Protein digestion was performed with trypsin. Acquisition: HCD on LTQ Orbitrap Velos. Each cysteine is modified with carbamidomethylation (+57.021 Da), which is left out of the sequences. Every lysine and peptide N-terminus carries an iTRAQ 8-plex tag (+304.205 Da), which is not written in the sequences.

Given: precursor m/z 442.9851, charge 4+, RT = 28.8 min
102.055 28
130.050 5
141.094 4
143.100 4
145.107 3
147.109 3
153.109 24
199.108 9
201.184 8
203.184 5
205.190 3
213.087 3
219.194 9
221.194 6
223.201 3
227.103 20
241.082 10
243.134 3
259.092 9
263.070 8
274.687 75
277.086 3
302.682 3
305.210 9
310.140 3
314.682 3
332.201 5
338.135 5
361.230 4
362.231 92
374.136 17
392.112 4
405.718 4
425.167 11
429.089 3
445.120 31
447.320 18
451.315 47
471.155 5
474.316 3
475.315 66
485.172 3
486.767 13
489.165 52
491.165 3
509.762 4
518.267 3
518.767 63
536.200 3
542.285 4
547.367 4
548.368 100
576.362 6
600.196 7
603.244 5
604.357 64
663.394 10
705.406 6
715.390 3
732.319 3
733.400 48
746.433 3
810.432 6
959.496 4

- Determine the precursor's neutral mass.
  Using (m/z − 1.00728) × 4, the mass is 1767.911 Da.

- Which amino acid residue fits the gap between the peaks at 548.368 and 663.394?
  The interval measures 115.026 and matches aspartate (D), residue mass 115.027.

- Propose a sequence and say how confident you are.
  GLEEPEM[Oxidation]DPK - almost certain

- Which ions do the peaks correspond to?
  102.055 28 Imm-E
130.050 5 ?
141.094 4 ?
143.100 4 ?
145.107 3 ?
147.109 3 ?
153.109 24 ?
199.108 9 EP-CO internal
201.184 8 ?
203.184 5 ?
205.190 3 ?
213.087 3 DP internal
219.194 9 ?
221.194 6 ?
223.201 3 ?
227.103 20 EP internal
241.082 10 EE-H2O internal
243.134 3 LE internal
259.092 9 EE internal
263.070 8 M[Oxidation]D internal
274.687 75 y2^2+
277.086 3 EM[Oxidation] internal
302.682 3 ?
305.210 9 cleaved tag
310.140 3 ?
314.682 3 ?
332.201 5 y3^2+
338.135 5 ?
361.230 4 ?
362.231 92 b1
374.136 17 PEM[Oxidation] internal
392.112 4 EM[Oxidation]D internal
405.718 4 y4^2+
425.167 11 ?
429.089 3 ?
445.120 31 ?
447.320 18 a2
451.315 47 y1
471.155 5 ?
474.316 3 ?
475.315 66 b2
485.172 3 ?
486.767 13 y6-CH4SO^2+
489.165 52 PEM[Oxidation]D internal
491.165 3 ?
509.762 4 y6-H2O^2+
518.267 3 ?
518.767 63 y6^2+
536.200 3 ?
542.285 4 ?
547.367 4 ?
548.368 100 y2
576.362 6 a3
600.196 7 ?
603.244 5 ?
604.357 64 b3
663.394 10 y3
705.406 6 a4
715.390 3 b4-H2O
732.319 3 ?
733.400 48 b4
746.433 3 y4-CH4SO
810.432 6 y4
959.496 4 b6

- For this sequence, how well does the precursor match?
  Taking 442.9866 as the calculated m/z, the error equals -3.5 ppm.